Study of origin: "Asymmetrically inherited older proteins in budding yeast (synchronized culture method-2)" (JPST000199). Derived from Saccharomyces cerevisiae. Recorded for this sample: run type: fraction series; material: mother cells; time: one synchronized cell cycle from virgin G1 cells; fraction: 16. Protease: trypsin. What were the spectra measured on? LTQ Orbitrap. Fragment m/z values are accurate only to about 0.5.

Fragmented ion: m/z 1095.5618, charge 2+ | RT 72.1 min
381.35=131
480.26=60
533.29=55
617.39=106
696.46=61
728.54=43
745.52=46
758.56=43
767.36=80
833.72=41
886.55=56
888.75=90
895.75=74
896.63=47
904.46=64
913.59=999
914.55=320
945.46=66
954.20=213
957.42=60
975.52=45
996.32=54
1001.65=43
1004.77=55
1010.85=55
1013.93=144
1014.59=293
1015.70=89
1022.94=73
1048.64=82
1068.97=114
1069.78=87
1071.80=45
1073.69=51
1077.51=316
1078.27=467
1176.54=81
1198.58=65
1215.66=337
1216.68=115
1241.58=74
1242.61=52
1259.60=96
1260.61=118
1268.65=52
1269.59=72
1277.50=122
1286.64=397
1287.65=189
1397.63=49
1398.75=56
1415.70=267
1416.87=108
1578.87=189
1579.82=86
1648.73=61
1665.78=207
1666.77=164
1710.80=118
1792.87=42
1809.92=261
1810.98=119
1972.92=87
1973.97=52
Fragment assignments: {"y3 +YAK": 381.35, "y4 +V": 480.26, "y5 +H": 617.39, "y6 +Q": 745.52, "y8 +PA": 913.59, "y9 +T": 1014.59, "y11 +NS": 1215.66, "y12 +A": 1286.64, "y13 +E": 1415.70, "y14 +Y": 1578.87, "y15 +S": 1665.78, "y15++": 833.72, "y17++ +LQ": 954.20, "b8": 904.46, "b9 +A": 975.52, "b11 +NS": 1176.54, "b16": 1710.80, "b17 +V": 1809.92, "b18 +Y": 1972.92, "y6-NH3": 728.54, "y11-NH3": 1198.58, "y12-H2O": 1268.65, "y12-NH3": 1269.59, "y13-H2O": 1397.63, "y13-NH3": 1398.75, "y15-NH3": 1648.73, "y18-H2O++": 1001.65, "b7-NH3": 758.56, "b8-H2O": 886.55, "b9-H2O": 957.42, "b12-H2O": 1259.60, "b12-NH3": 1260.61, "b17-NH3": 1792.87, "y8 iso1": 914.55, "y9 iso1": 1015.70, "y11 iso1": 1216.68, "y12 iso1": 1287.65, "y13 iso1": 1416.87, "y14 iso1": 1579.82, "y15 iso1": 1666.77, "b17 iso1": 1810.98, "b18 iso1": 1973.97}
Hits:
1. GLILQSYEANSTPAQHVYAK, confident
Modified residues: none
Error: -1.2 ppm
Intensity explained: 73%
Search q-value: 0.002
From protein: NAD-dependent malic enzyme, mitochondrial (MAE1, P36013)
Position in protein: 423-442
Measured neutral mass: 2189.109 Da